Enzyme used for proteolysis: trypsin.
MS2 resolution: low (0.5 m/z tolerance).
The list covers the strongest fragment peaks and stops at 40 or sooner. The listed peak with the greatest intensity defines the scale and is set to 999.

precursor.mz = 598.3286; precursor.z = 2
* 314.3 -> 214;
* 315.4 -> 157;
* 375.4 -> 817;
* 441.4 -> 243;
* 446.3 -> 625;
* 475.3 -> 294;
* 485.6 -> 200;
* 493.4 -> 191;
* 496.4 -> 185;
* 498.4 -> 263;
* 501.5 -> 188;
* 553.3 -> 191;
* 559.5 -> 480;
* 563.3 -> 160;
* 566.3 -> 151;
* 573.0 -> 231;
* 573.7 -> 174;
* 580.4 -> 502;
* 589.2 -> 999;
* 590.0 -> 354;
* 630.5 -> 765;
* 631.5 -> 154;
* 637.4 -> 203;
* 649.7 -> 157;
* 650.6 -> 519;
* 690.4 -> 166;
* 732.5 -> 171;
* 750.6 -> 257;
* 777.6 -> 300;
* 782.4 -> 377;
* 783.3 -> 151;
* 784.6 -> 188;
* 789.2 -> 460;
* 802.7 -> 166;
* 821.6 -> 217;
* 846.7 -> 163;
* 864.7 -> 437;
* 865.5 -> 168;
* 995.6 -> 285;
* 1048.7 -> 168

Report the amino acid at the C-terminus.
Arginine (R).

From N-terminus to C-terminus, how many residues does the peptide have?
The peptide has 11 residues.

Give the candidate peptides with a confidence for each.
ISMSFAIASLR, probability 99%

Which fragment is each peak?
375.4 → y3
446.3 → y4
559.5 → y5
630.5 → y6
777.6 → y7
864.7 → y8
995.6 → y9
498.4 → y9++
566.3 → b5
637.4 → b6
750.6 → b7
821.6 → b8
314.3 → b3-H2O
732.5 → b7-H2O
589.2 → parent-H2O++
631.5 → y6 iso1
865.5 → y8 iso1

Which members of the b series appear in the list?
b5, b6, b7 and b8.

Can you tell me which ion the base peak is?
The ion at m/z 589.2 is parent-H2O++, corresponding to the whole peptide after loss of water.